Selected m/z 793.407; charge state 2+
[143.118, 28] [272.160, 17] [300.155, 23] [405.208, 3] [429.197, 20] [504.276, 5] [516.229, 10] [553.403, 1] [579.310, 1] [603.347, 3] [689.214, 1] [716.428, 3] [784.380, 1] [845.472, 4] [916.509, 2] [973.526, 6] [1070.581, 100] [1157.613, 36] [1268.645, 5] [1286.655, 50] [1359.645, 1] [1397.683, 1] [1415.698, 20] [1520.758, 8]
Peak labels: y3 405.208; y4 504.276; y5 603.347; y6 716.428; y7 845.472; y8 916.509; y9 973.526; y10 1070.581; y11 1157.613; y11++ 579.310; y12 1286.655; y13 1415.698; b2 300.155; b3 429.197; b4 516.229; y12-H2O 1268.645; y13-H2O 1397.683; a1 143.118; a2 272.160
Call: [Carbamidomethyl]-IEESPGAELVVTER
Probability correct: 70%

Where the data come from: Sample from Mus musculus. The sample: material: CD4+ effector T cells; extract: Strep-Tactin affinity purification of PD-1 complexes. Digestion: trypsin. Instrument | Orbitrap Fusion Lumos. The peak lists were processed by MaxQuant, which moves fragments of known charge to their 1+ m/z.